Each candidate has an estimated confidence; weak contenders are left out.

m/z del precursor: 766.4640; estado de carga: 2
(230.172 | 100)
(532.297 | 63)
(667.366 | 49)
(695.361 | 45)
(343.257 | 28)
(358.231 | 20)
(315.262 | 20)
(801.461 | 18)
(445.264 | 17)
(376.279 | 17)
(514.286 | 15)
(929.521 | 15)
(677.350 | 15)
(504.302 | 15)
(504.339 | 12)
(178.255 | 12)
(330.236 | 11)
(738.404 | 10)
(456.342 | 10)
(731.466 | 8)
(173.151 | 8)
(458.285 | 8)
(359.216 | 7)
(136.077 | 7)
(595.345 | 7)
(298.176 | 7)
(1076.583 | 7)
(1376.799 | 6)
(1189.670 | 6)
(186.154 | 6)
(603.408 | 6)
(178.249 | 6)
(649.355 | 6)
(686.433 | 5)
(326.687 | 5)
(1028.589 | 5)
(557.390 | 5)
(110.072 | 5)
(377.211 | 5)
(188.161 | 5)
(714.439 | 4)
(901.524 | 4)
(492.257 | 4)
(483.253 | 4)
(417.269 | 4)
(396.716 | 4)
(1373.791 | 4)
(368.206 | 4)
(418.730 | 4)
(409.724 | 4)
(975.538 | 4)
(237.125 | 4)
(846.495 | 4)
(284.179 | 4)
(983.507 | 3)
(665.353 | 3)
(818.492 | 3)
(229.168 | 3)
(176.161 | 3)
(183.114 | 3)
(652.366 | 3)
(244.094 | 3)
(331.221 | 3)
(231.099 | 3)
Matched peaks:
230.172 → whole tag
315.262 → a1+
343.257 → b1+
376.279 → y1+
456.342 → b2+
504.339 → y2+
557.390 → b3+
595.345 → y8++
603.408 → y3+
686.433 → b4+
714.439 → y4-NH3+
731.466 → y4+
801.461 → b5+
846.495 → y5+
901.524 → a6+
929.521 → b6+
975.538 → y6+
1028.589 → b7+
1076.583 → y7+
1189.670 → y8+
Top hit: [TMT6plex]-ILTEDQVQK[TMT6plex] (0.99)
Modified residues: a TMT 6/10/11-plex tag on the N-terminus and a TMT 6/10/11-plex tag on K9
Molecular formula: C62[13C]8H120N14[15N]2O21
Theoretical neutral mass: 1530.9023 Da
Mass error: +7.3 ppm
Matched intensity: 40%
Protein: Glycine betaine methyltransferase (mtgB, Q24SP7)
Protein's organism: Desulfitobacterium hafniense
Specificity: one end was not made by the enzyme
Residues the ladder does not order: none

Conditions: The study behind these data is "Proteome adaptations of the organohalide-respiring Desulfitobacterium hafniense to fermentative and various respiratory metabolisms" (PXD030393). The sample material stems from Desulfitobacterium hafniense DCB-2. Sample details: strain: DCB-2; material: cells; extract: OFF-Gel peptide fraction; fraction: 02. Proteins were digested with trypsin. The fragmentation method was HCD, and the measurements were made on Orbitrap Fusion Lumos.